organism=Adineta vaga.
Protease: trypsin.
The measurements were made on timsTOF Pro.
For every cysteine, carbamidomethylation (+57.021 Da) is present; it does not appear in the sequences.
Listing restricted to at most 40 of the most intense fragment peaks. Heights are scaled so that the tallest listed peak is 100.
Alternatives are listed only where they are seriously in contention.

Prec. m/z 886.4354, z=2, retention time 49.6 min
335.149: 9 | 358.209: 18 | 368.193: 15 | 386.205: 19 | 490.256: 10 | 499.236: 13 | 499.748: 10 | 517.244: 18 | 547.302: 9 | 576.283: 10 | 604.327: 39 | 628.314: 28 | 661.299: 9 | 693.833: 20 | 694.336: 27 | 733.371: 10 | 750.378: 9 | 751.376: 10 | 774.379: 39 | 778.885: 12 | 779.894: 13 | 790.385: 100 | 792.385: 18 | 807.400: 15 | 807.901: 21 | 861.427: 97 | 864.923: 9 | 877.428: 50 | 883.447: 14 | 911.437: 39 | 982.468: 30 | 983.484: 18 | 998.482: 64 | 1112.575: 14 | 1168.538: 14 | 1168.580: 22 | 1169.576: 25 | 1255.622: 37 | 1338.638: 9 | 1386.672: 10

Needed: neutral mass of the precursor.
1770.856 Da; that is (m/z − 1.00728) times 2.

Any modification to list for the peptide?
None to report.

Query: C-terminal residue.
Arginine [R].

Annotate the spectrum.
335.149,y2 +CR
547.302,y4 +LV
604.327,y5 +G
733.371,y6 +E
790.385,y7 +G
861.427,y8 +A
998.482,y9 +H
499.748,y9²⁺
1386.672,y13
693.833,y13²⁺
750.378,y14²⁺ +L
778.885,y15²⁺ +G
807.400,y16²⁺ +G
386.205,b5
774.379,b9
911.437,b10 +H
982.468,b11 +A
1168.538,b13 +GE
1338.638,b15 +GL
368.193,b5-H2O
358.209,a5
883.447,a10
877.428,precursor-H2O²⁺
694.336,y13²⁺ M+1
807.901,y16²⁺ M+1

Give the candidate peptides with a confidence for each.
TGGGLISGMHAGEGLVCR
Certainty: near certain

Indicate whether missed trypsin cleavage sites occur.
None present.

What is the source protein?
Altered inheritance of mitochondria protein 24, mitochondrial (JYZ213_LOCUS26814, A0A818VN37, Adineta steineri), residues 193 to 210; the same sequence is also encoded elsewhere (other genes: 3).

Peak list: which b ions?
b5, b9, b10, b11, b13 and b15.